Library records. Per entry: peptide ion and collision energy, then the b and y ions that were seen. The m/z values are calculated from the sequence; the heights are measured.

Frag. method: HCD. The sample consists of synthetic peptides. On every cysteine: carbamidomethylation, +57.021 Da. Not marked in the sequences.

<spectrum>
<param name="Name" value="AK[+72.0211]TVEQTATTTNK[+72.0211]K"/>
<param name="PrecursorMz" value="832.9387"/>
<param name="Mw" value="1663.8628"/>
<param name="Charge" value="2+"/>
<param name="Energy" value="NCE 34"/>
<mz>1393.717 1292.669 1193.601 1064.558 936.500 835.452 830.425 764.415 729.378 663.367 601.319 562.320 472.277 461.272 373.208 347.229 272.160 147.113</mz>
<intensity>56 25 83 31 49 36 4 38 4 34 5 30 37 22 68 29 100 15</intensity>
<annotation>"y12" "y11" "y10" "y9" "y8" "y7" "b7" "y6" "b6" "y5" "b5" "y4" "b4" "y3" "b3" "y2" "b2" "y1"</annotation>
</spectrum>

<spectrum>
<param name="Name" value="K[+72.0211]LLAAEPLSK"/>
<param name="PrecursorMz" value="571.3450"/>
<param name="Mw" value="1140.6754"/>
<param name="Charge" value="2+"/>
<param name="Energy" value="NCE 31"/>
<mz>941.567 828.483 715.398 644.361 573.324 498.329 444.282 398.234 358.203 347.229 314.207 234.145 147.113</mz>
<intensity>17 100 80 45 11 5 85 25 1 4 67 34 97</intensity>
<annotation>"y9" "y8" "y7" "y6" "y5" "b4" "y4" "b7++" "y7++" "y3" "b2" "y2" "y1"</annotation>
</spectrum>

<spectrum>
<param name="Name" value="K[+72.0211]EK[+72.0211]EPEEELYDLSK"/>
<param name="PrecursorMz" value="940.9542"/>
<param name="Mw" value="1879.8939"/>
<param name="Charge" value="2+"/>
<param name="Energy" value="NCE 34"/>
<mz>1551.742 1351.626 1222.584 1143.505 1125.531 996.488 867.446 738.403 659.325 625.319 611.796 530.282 462.256 347.229 330.166 234.145 147.113</mz>
<intensity>14 19 100 4 5 10 10 12 23 26 7 77 23 18 61 22 14</intensity>
<annotation>"y12" "y11" "y10" "b8" "y9" "y8" "y7" "y6" "b4" "y5" "y10++" "b3" "y4" "y3" "b2" "y2" "y1"</annotation>
</spectrum>

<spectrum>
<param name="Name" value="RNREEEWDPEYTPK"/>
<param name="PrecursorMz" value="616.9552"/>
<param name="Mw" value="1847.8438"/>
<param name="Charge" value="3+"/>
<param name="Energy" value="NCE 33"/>
<mz>1115.486 803.350 789.857 752.826 734.372 671.295 606.773 558.247 508.277 500.733 407.694 367.690 345.213 343.172 278.651 244.166 147.113</mz>
<intensity>6 11 8 13 12 27 1 100 2 2 6 1 4 1 2 42 18</intensity>
<annotation>"b8" "b12++" "y12++" "b11++" "y6" "b10++" "b9++" "b8++" "y4" "b7++" "b6++" "y6++" "y3" "b5++" "b4++" "y2" "y1"</annotation>
</spectrum>

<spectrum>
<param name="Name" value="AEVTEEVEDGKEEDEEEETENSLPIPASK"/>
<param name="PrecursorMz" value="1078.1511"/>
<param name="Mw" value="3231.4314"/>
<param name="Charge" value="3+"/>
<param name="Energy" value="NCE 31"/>
<mz>1947.783 1818.740 1672.791 1581.204 1560.655 1543.670 1516.683 1445.628 1416.625 1416.109 1414.706 1359.567 1316.585 1311.041 1287.583 1285.663 1254.499 1238.048 1187.543 1173.527 1156.621 1116.014 1089.440 1087.503 1059.448 1055.573 1038.916 1023.455 1002.426 974.395 926.531 909.874 887.399 845.352 812.488 772.378 758.357 725.456 659.288 612.372 530.246 528.290 515.319 402.235 401.203 306.689 305.182 300.155 234.145 201.087 147.113</mz>
<intensity>1 1 1 1 1 1 1 2 1 1 2 1 1 1 1 2 2 1 1 1 3 1 1 1 1 4 1 1 1 1 8 1 3 1 6 1 5 7 8 42 4 1 2 100 4 1 3 5 16 15 4</intensity>
<annotation>"b17" "b16" "y15" "y28++" "b14" "b28++" "y27++" "b13" "y25++" "b25++" "y13" "b24++" "b12" "b23++" "y23++" "y12" "b22++" "y22++" "b11" "y21++" "y11" "y20++" "b19++" "y19++" "b10" "y10" "b18++" "y18++" "b9" "b17++" "y9" "b16++" "b8" "b15++" "y8" "y14++" "b7" "y7" "b6" "y6" "b5" "y10++" "y5" "y4" "b4" "y6++" "y3" "b3" "y2" "b2" "y1"</annotation>
</spectrum>

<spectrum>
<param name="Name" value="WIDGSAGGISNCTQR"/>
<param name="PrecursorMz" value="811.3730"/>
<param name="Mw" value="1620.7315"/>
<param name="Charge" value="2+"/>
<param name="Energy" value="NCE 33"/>
<mz>1322.575 1207.548 1150.527 1063.495 992.458 935.436 878.415 765.331 678.299 404.225 303.178 300.171 175.119</mz>
<intensity>100 43 25 43 56 25 14 47 10 7 6 10 22</intensity>
<annotation>"y13" "y12" "y11" "y10" "y9" "y8" "y7" "y6" "y5" "y3" "y2" "b2" "y1"</annotation>
</spectrum>

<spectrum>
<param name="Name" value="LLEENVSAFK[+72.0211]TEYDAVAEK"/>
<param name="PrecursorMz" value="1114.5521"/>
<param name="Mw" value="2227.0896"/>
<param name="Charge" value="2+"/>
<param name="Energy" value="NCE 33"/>
<mz>1743.844 1629.801 1530.732 1443.700 1372.663 1225.595 1025.479 924.431 795.388 698.372 632.325 599.304 517.298 485.261 446.261 356.218 347.193 276.155 227.175 147.113</mz>
<intensity>10 13 100 32 58 56 64 31 47 25 42 20 55 17 32 36 65 20 63 31</intensity>
<annotation>"y15" "y14" "y13" "y12" "y11" "y10" "y9" "y8" "y7" "b6" "y6" "b5" "y5" "b4" "y4" "b3" "y3" "y2" "b2" "y1"</annotation>
</spectrum>

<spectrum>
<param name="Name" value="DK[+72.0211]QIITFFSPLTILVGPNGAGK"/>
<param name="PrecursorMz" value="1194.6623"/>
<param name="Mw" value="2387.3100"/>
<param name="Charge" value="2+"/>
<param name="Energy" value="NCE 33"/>
<mz>1832.032 1718.948 1617.900 1470.832 1323.763 1236.731 1026.594 925.547 812.462 771.425 699.378 670.377 600.310 557.293 543.289 446.236 444.209 332.193 316.150 275.171 204.134 147.113</mz>
<intensity>2 5 4 7 12 18 5 7 28 3 29 4 91 35 31 2 100 12 68 4 6 2</intensity>
<annotation>"y18" "y17" "y16" "y15" "y14" "y13" "y11" "y10" "y9" "b6" "y8" "b5" "y7" "b4" "y6" "y5" "b3" "y4" "b2" "y3" "y2" "y1"</annotation>
</spectrum>

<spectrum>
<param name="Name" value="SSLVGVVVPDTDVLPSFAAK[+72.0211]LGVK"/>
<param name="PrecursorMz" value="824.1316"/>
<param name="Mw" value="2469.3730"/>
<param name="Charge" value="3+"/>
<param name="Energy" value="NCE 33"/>
<mz>1729.937 1517.857 1381.757 1268.673 1202.714 1169.605 1089.630 992.578 905.545 758.477 741.451 687.440 642.382 616.403 601.861 545.319 543.314 444.245 416.287 387.224 303.203 288.155 246.181 175.071 147.113</mz>
<intensity>4 1 2 3 15 4 100 20 15 17 10 13 20 10 2 22 15 7 11 7 8 16 3 2 10</intensity>
<annotation>"y16" "y14" "b14" "b13" "y11" "b12" "y10" "y9" "y8" "y7" "b8" "y6" "b7" "y5" "y11++" "y10++" "b6" "b5" "y4" "b4" "y3" "b3" "y2" "b2" "y1"</annotation>
</spectrum>

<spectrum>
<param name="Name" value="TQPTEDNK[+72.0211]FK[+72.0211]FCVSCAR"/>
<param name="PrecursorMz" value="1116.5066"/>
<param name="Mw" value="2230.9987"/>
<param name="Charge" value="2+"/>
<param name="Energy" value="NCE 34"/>
<mz>1675.757 1560.730 246.156 230.114 175.119</mz>
<intensity>58 56 30 100 85</intensity>
<annotation>"y12" "y11" "y2" "b2" "y1"</annotation>
</spectrum>